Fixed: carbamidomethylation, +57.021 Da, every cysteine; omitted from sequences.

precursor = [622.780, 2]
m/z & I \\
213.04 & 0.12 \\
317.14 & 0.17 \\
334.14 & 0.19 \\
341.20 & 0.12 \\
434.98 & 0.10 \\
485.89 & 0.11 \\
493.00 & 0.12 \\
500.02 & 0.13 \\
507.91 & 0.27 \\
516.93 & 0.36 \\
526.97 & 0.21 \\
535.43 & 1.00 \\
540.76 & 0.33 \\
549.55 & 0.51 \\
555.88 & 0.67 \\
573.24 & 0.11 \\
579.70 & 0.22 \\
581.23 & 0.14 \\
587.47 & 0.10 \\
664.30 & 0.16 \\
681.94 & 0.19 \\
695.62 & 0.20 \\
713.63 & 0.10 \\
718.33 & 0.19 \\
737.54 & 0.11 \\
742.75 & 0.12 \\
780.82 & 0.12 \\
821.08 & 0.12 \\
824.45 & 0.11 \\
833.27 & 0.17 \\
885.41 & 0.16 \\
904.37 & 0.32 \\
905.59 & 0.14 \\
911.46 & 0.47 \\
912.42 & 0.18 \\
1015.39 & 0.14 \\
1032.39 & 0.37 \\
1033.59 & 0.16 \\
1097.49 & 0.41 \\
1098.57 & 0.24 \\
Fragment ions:
mz,ion
334.14,y2
581.23,y4
718.33,y5
904.37,y6
1032.39,y7
516.93,y7 2+
573.24,y8 2+
213.04,b2
341.20,b3
664.30,b5
824.45,b6
911.46,b7
1097.49,b8
549.55,b8 2+
317.14,y2-NH3
1015.39,y7-NH3
912.42,b7 M+1
1033.59,y7 M+1
1098.57,b8 M+1
First choice: VLQWHCSWE
ID confidence: 99%
Mods: only the fixed ones | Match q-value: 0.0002 | Taxon: Schizosaccharomyces pombe | Order taken from the database: none

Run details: The sample material stems from Schizosaccharomyces pombe OY26. Cells lysed in RIPA with protease inhibitors, short in-gel run on 4-12% Bis-Tris gel, reduction/alkylation, in-gel digestion (AspN or GluC, 16 h), C18 StageTip desalting; nanoLC C18 110 min gradient, Orbitrap Elite, top-20 CID in ion trap. Proteolysis was carried out with Glu-C. Data were collected with CID fragmentation on LTQ Orbitrap Elite. MS2 resolution: low (0.5 m/z tolerance).